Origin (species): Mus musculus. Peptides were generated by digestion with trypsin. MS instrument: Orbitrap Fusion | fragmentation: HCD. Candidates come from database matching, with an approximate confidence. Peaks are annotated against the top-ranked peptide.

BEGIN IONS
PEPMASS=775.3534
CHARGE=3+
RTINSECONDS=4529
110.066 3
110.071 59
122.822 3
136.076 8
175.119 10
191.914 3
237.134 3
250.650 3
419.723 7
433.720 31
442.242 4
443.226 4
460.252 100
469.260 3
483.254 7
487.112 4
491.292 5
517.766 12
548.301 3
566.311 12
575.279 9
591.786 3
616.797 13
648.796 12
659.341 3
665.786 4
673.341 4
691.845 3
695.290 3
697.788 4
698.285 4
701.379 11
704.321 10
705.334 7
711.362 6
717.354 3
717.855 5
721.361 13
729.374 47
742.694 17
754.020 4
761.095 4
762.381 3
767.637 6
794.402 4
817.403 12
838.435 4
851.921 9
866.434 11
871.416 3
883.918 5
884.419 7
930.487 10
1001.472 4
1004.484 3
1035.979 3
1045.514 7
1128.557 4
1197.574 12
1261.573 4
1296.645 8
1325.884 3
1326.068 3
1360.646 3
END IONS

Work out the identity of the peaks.
* 110.07 = Imm-H
* 136.08 = Imm-Y
* 175.12 = y1+
* 237.13 = internal HV
* 433.72 = b5++
* 442.24 = y4-H2O+
* 443.23 = y4-NH3+
* 460.25 = y4+
* 483.25 = b6++
* 517.77 = b7-H3PO4++
* 548.30 = b3-H2O+
* 566.31 = b3+
* 575.28 = y5+
* 648.80 = b9-H3PO4++
* 697.79 = b9++
* 698.29 = b9++ iso1
* 701.38 = a4+
* 704.32 = y6+
* 705.33 = b10-H3PO4++
* 711.36 = b4-H2O+
* 729.37 = b4+
* 742.69 = prec-H3PO4+++
* 754.02 = prec-CH4SO+++
* 817.40 = y7+
* 838.44 = a5+
* 866.43 = b5+
* 883.92 = b13-H3PO4++
* 884.42 = b13-H3PO4++ iso1
* 930.49 = y8+
* 1045.51 = y9+
* 1128.56 = y10-CH4SO+
* 1261.57 = y11-H3PO4+
* 1360.65 = y12-H3PO4+

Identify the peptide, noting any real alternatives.
(+304.21)-SSSYHVS(+79.97)M(+15.99)DLLEDPTSR
ID confidence: firm, 99%